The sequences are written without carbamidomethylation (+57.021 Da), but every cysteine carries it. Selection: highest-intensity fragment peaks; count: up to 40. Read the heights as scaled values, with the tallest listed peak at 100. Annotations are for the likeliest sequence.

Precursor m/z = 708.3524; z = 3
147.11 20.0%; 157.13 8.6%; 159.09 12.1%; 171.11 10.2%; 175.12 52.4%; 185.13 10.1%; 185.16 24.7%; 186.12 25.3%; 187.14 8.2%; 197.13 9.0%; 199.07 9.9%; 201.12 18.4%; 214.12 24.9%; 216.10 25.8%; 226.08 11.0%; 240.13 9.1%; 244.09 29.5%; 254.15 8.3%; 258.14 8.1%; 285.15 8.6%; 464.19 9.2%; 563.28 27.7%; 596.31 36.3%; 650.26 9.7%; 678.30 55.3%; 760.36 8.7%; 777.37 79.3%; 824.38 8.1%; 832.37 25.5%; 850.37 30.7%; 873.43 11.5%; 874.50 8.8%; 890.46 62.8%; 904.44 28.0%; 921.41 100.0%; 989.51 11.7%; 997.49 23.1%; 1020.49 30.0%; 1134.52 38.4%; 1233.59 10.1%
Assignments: y1 147.11, y5 563.28, y6 678.30, y7 777.37, y8 890.46, y9 989.51, b3 464.19, b5 650.26, b7 850.37, b8 921.41, b9 1020.49, b10 1134.52, b11 1233.59, y7-NH3 760.36, y8-NH3 873.43, b7-H2O 832.37, int. IA-CO 157.13, int. AV 171.11, int. IA 185.13, int. VN-CO 186.12, int. SI 201.12, int. VN 214.12, int. NT 216.10, int. AVN 285.15
ID: YYHGESIAVNVLVDNNTSK
Probability: 99%
Alternatives: nothing close
Modifications: none | Formula: C93H143N25O32 | Theoretical neutral mass: 2122.0331 Da | Error: +1.1 ppm | Bonds covered: 11 of 18 | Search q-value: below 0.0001 | Source protein: Arrestin C-terminal-like domain-containing protein (DPMN_134151, A0A9D4FWQ1) | Location: 210-228 | Precursor neutral mass: 2122.035 Da

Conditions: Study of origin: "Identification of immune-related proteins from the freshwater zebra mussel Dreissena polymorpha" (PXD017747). Sample: Dreissena polymorpha. Digestion: trypsin. The peptides were measured on Q Exactive HF.